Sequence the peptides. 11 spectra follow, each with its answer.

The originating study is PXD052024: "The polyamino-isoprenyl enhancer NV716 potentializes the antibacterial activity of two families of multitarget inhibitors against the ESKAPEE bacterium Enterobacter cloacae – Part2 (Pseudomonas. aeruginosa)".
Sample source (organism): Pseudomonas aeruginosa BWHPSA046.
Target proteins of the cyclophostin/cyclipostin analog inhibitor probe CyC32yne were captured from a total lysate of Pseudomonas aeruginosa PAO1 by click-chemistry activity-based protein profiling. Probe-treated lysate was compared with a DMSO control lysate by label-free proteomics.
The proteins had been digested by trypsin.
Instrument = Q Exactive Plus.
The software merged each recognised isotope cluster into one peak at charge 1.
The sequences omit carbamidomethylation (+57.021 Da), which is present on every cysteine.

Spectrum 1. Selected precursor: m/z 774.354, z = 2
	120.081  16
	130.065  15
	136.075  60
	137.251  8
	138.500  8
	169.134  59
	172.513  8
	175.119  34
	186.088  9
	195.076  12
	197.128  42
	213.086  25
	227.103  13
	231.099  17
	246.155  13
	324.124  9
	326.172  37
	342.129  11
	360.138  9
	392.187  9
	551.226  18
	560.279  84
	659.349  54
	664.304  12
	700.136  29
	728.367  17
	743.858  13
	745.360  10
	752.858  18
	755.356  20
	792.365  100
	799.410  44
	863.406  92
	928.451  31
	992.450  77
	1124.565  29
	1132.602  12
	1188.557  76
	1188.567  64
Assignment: ETEPVEAGALDM[+15.9949]NR
Reliability: secure
Mods: oxidation on M12; Calculated mass: 1546.6933 Da
Annotation:
175.119  y1
213.086  b2-H2O
231.099  b2
326.172  internal-EPV
342.129  b3-H2O
360.138  b3
551.226  y4
664.304  y5
728.367  y7-CH4SO
792.365  y7
799.410  y8-CH4SO
863.406  y8
928.451  y9-CH4SO
992.450  y9
1124.565  y11-CH4SO
1188.567  y11

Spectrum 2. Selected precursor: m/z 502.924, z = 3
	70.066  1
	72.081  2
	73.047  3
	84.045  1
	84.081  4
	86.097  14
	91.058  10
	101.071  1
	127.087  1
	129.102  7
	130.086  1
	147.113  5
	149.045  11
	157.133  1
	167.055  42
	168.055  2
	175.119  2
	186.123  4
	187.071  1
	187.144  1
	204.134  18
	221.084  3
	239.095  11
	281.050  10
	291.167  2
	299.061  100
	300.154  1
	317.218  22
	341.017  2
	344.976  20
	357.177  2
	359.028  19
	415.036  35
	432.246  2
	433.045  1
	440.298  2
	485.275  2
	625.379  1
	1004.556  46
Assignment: RGLIQGM[+15.9949]EDTVSGK
Reliability: probable
Mods: oxidation on M7; Calculated mass: 1505.7508 Da; From protein: Elongation factor G 1 (fusA, Q9HWD2)
Annotation:
72.081  imm(V)
84.045  imm(E-H2O)
84.081  imm(K-NH3)
86.097  imm(L/I)
101.071  imm(Q)
129.102  y1-H2O
130.086  y1-NH3
147.113  y1
186.123  y2-H2O
204.134  y2
291.167  y3
440.298  b4
625.379  b6

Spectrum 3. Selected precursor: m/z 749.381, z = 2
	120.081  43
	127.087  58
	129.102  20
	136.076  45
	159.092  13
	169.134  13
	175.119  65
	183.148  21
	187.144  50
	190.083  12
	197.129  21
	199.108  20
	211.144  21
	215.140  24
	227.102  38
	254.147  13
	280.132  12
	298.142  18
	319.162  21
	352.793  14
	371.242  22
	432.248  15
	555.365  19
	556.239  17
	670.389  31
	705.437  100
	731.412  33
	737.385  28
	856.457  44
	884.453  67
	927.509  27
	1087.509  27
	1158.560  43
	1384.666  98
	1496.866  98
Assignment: LPEACAWDALPVR
Reliability: secure
Mods: only the fixed ones; Calculated mass: 1496.7446 Da; From protein: 2-aminobenzoylacetyl-CoA thioesterase (pqsE, P20581)
Annotation:
159.092  imm(W)
175.119  y1
183.148  a2
211.144  b2
280.132  internal-PEA-H2O
298.142  internal-PEA
371.242  y3
555.365  y5
670.389  y6
856.457  y7
927.509  y8
1158.560  y10
1384.666  y12

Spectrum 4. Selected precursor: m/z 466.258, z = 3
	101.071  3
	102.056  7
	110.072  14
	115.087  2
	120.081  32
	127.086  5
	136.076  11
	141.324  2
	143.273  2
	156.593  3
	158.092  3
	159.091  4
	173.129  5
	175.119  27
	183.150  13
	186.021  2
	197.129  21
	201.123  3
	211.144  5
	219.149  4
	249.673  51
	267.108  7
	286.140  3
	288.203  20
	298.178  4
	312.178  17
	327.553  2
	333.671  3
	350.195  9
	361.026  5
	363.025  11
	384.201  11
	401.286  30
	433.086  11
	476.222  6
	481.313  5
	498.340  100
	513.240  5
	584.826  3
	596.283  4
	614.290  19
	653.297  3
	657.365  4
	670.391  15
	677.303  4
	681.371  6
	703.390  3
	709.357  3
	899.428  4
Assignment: FVHETLGDPLLR
Reliability: secure
Mods: none; Calculated mass: 1395.7510 Da
Annotation:
102.056  imm(E)
110.072  imm(H)
120.081  imm(F)
158.092  y1-NH3
175.119  y1
183.150  internal-PL-CO
211.144  internal-PL
219.149  a2
249.673  y4++
267.108  internal-HE
286.140  internal-LGD
288.203  y2
298.178  y5-H2O++
384.201  b3
401.286  y3
481.313  y4-NH3
498.340  y4
513.240  b4
596.283  b5-H2O
614.290  b5
670.391  y6
709.357  b6-H2O
899.428  b8

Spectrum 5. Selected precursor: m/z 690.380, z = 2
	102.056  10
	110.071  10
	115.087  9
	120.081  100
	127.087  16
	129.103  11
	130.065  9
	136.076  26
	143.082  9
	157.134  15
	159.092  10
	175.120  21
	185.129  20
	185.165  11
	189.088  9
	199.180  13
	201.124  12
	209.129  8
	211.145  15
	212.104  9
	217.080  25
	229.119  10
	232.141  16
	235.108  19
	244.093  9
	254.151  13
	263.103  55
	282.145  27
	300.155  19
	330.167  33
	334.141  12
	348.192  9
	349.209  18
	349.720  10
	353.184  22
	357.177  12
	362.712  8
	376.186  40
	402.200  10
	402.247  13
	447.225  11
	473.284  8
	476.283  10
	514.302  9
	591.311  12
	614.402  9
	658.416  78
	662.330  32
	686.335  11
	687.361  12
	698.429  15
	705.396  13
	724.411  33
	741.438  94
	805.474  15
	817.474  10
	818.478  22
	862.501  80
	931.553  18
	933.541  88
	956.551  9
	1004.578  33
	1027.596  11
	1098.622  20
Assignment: FDLAAGFPLVTTK
Reliability: secure
Mods: none; Calculated mass: 1378.7497 Da; From protein: Thymidylate synthase (thyA, Q9I6F1)
Annotation:
120.081  imm(F)
129.103  y1-H2O
235.108  a2
263.103  b2
300.155  internal-DLA
348.192  a3
349.209  y3
376.186  b3
447.225  b4
658.416  y6
862.501  y8
933.541  y9
1004.578  y10

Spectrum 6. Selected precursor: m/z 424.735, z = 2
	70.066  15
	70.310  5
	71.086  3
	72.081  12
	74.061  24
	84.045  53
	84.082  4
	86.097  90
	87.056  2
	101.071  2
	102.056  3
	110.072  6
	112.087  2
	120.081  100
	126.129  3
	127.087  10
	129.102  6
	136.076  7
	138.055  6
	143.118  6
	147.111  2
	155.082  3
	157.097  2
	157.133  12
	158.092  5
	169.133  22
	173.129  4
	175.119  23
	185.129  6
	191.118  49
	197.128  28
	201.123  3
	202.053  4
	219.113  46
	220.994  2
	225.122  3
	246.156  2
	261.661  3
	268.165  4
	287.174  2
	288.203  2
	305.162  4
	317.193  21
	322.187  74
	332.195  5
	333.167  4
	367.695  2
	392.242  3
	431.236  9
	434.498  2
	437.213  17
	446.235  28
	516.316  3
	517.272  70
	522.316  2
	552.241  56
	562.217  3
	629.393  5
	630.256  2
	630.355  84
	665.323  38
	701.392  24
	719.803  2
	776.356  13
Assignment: FALAEAAR
Reliability: secure
Mods: none; Calculated mass: 847.4552 Da; From protein: Quinone oxidoreductase (qor, P43903)
Annotation:
84.045  imm(E-H2O)
86.097  imm(L/I)
102.056  imm(E)
112.087  imm(R-NH3)
120.081  imm(F)
157.133  internal-AL-CO
158.092  y1-NH3
175.119  y1
185.129  internal-AL
191.118  a2
219.113  b2
246.156  y2
317.193  y3
332.195  b3
446.235  y4
517.272  y5
630.355  y6
701.392  y7

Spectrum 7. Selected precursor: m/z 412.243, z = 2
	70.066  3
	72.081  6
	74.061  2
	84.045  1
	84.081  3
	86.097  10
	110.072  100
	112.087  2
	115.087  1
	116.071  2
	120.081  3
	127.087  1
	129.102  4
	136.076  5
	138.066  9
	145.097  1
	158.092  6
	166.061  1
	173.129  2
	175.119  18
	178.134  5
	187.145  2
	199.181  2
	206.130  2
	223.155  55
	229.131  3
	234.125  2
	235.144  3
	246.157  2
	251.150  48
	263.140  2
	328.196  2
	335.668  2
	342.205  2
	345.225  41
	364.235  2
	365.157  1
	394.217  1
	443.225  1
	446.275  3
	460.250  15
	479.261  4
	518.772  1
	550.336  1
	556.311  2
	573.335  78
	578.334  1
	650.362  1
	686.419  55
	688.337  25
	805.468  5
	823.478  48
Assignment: HLIDVAR
Reliability: secure
Mods: none; Calculated mass: 822.4712 Da; From protein: Acetyltransferase PA5475 (PA5475, Q9HT95)
Annotation:
72.081  imm(V)
86.097  imm(L/I)
110.072  imm(H)
112.087  imm(R-NH3)
158.092  y1-NH3
175.119  y1
223.155  a2
229.131  y2-NH3
246.157  y2
251.150  b2
328.196  y3-NH3
342.205  internal-LID
345.225  y3
364.235  b3
443.225  y4-NH3
460.250  y4
479.261  b4
550.336  a5
556.311  y5-NH3
573.335  y5
578.334  b5
686.419  y6
823.478  precursor

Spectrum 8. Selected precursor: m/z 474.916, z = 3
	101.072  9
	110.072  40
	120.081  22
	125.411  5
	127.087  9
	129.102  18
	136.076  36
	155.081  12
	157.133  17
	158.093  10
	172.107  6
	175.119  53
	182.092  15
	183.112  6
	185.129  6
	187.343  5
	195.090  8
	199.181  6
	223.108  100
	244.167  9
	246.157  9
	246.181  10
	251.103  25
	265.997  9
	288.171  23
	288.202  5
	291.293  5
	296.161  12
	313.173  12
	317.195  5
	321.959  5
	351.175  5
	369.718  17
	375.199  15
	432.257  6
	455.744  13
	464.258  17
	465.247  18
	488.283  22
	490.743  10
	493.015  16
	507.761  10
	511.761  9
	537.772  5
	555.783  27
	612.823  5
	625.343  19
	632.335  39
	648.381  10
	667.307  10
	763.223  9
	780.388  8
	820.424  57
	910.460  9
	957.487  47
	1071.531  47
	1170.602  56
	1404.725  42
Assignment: QALAEGDLHLAER
Reliability: secure
Mods: none; Calculated mass: 1421.7263 Da; From protein: Riboflavin biosynthesis protein (ribF, A0A0F7QXG9)
Annotation:
101.072  a1
110.072  imm(H)
158.093  y1-NH3
172.107  a2
175.119  y1
182.092  b2-H2O
296.161  b3-NH3
313.173  y5++
369.718  y6++
375.199  y3
455.744  y8++
488.283  y4
555.783  y10++
625.343  y5
667.307  b7-H2O
780.388  b8-H2O

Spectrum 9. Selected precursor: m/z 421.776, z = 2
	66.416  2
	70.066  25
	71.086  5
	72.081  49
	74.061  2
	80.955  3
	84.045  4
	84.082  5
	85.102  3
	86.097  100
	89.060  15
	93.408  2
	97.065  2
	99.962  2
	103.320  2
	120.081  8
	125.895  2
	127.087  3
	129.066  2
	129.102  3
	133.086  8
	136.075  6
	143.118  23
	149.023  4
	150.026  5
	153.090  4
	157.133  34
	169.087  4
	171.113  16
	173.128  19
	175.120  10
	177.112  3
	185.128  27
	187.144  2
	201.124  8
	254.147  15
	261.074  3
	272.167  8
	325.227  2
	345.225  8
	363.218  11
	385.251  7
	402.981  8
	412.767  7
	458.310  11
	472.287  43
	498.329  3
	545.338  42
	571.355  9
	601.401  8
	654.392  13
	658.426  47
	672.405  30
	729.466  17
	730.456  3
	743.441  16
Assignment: LALSLGLR
Reliability: secure
Mods: none; Calculated mass: 841.5385 Da
Annotation:
86.097  imm(L/I)
143.118  internal-LG-CO
157.133  a2
171.113  internal-LG
173.128  internal-LS-CO
175.120  y1
185.128  b2
201.124  internal-LS
345.225  y3
458.310  y4
498.329  b5
545.338  y5
658.426  y6
729.466  y7

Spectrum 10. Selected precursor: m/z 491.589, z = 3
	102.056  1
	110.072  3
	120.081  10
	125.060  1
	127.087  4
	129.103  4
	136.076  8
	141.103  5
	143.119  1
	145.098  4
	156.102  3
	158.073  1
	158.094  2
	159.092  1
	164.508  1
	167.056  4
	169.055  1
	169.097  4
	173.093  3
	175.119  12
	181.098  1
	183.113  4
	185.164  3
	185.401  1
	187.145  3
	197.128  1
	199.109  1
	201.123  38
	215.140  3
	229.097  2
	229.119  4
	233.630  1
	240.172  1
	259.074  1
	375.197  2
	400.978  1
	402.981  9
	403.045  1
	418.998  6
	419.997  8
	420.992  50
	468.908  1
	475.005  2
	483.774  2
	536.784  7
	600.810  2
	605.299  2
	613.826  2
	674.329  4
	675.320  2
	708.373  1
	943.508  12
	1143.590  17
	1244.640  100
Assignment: DITAELRPCIER
Reliability: secure
Mods: only the fixed ones; Calculated mass: 1471.7453 Da; From protein: FAD-binding oxidoreductase (DT376_09405, A0A2X3HWY4)
Annotation:
102.056  imm(E)
145.098  internal-TA-CO
158.094  y1-NH3
173.093  internal-TA
175.119  y1
187.145  internal-IT-CO
197.128  internal-IT-H2O
201.123  a2
215.140  internal-IT
229.119  b2
536.784  y8++
613.826  y10-H2O++
674.329  y5
943.508  y7
1143.590  y9
1244.640  y10

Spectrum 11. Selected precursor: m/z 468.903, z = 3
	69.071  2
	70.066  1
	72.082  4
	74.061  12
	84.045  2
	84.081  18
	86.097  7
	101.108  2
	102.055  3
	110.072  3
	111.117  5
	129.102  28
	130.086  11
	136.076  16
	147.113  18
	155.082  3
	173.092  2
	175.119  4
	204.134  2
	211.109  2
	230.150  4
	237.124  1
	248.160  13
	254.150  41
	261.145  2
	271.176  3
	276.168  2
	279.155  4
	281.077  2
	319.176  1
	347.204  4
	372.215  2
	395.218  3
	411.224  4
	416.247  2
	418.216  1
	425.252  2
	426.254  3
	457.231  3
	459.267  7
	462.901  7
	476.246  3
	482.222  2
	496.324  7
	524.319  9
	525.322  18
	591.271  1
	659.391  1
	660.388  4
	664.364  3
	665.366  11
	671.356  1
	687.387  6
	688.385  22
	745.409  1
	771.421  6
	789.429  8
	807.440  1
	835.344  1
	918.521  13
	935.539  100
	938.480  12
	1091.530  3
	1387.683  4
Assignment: EALKKEDDEATR
Reliability: probable
Mods: none; Calculated mass: 1403.6892 Da; From protein: Chaperone protein ClpB (clpB, Q9HVN5)
Annotation:
74.061  imm(T)
84.045  imm(E-H2O)
84.081  imm(K-NH3)
86.097  imm(L/I)
101.108  imm(K)
102.055  a1
173.092  a2
175.119  y1
276.168  y2
347.204  y3
462.901  precursor-H2O+++
476.246  y4
482.222  y8++
591.271  y5
835.344  y7
1091.530  y9